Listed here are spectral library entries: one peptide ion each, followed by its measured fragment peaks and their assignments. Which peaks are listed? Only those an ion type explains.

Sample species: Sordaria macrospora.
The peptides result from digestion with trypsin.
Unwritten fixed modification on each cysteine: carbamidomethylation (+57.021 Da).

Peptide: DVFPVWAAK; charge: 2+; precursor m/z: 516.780
72.081 | 0.128 [immonium V]
84.081 | 0.015 [immonium K-NH3]
120.081 | 0.709 [immonium F]
129.103 | 0.043 [y1-H2O]
130.086 | 0.022 [y1-NH3]
147.112 | 0.051 [y1]
159.092 | 0.040 [immonium W]
169.133 | 0.069 [int(PV-CO)]
187.107 | 1.000 [a2]
197.128 | 0.071 [int(PV)]
215.102 | 0.387 [b2]
217.133 | 0.046 [int(FP-CO)]
218.150 | 0.054 [y2]
245.128 | 0.035 [int(FP)]
258.123 | 0.030 [int(WA)]
289.187 | 0.075 [y3]
329.158 | 0.037 [int(WAA)]
336.197 | 0.131 [y6 2+]
344.195 | 0.026 [int(VFP)]
357.189 | 0.020 [int(VWA)]
362.170 | 0.010 [b3]
383.206 | 0.096 [int(PVW)]
409.731 | 0.046 [y7 2+]
454.244 | 0.149 [int(PVWA)]
475.265 | 0.229 [y4]
525.283 | 0.087 [int(PVWAA)]
530.274 | 0.023 [int(FPVW)]
574.335 | 0.115 [y5]
671.387 | 0.614 [y6]
818.455 | 0.230 [y7]
Match confidence: high

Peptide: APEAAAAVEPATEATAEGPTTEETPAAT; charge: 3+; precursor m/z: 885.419
191.102 | 0.064 [y2]
201.086 | 0.069 [int(EA)]
213.086 | 0.078 [int(TE-H2O)]
227.102 | 0.072 [int(PE)]
231.097 | 0.109 [int(TE)]
240.134 | 0.313 [int(PAA)]
270.144 | 0.099 [a3]
284.123 | 0.076 [int(EGP)]
298.140 | 0.215 [b3]
302.134 | 0.079 [int(ATE)]
341.181 | 0.181 [y4-H2O]
359.193 | 0.588 [y4]
369.177 | 0.155 [b4]
399.185 | 0.104 [int(EPAT)]
440.213 | 0.272 [b5]
460.238 | 0.090 [y5]
470.221 | 0.068 [int(PATEA)]
511.251 | 0.392 [b6]
558.240 | 0.087 [int(PTTEE)]
571.270 | 0.067 [y6-H2O]
582.287 | 0.462 [b7]
659.283 | 0.112 [int(PTTEET)]
681.359 | 0.448 [b8]
810.398 | 1.000 [b9]
978.484 | 0.295 [b11]
1061.513 | 0.304 [b12-H2O]
1074.482 | 0.111 [y11]
1079.526 | 0.085 [b12]
1208.576 | 0.098 [b13]
1279.615 | 0.107 [b14]
Match confidence: high